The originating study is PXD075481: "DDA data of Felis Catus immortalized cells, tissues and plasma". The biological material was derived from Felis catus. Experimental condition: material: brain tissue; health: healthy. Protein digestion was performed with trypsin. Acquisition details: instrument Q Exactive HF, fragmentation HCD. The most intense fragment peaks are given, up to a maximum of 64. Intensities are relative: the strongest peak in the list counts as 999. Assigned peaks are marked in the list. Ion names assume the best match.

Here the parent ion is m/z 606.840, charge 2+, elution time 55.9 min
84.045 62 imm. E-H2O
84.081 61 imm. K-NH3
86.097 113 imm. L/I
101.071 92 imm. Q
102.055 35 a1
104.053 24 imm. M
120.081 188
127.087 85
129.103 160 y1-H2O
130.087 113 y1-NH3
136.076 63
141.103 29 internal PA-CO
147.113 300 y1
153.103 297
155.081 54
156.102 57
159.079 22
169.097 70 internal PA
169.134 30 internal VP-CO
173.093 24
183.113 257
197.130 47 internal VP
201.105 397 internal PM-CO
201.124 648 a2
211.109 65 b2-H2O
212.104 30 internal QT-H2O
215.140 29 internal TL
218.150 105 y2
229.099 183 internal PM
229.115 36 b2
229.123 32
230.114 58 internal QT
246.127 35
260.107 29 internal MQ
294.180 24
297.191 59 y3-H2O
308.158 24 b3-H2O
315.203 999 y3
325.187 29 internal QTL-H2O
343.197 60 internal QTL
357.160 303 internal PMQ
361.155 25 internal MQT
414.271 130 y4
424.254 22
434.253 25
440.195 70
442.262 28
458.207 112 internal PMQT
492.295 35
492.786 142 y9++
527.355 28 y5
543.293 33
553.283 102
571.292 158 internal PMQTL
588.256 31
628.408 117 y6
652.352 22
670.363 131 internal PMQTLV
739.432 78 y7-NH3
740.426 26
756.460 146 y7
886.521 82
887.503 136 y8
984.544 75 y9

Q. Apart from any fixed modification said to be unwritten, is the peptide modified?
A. None to report.

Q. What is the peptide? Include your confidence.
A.
* EVPMQTLVPAK: 0.99

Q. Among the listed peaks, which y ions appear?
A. y1, y2, y3, y4, y5, y6, y7, y8 and y9.

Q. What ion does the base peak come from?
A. m/z 315.203 represents y3, namely the last 3 residues (PAK), charge 1+.

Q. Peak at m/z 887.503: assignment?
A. m/z 887.503 is y8: the last 8 residues (MQTLVPAK), charge 1+.

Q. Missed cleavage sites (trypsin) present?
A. Missed sites: 0.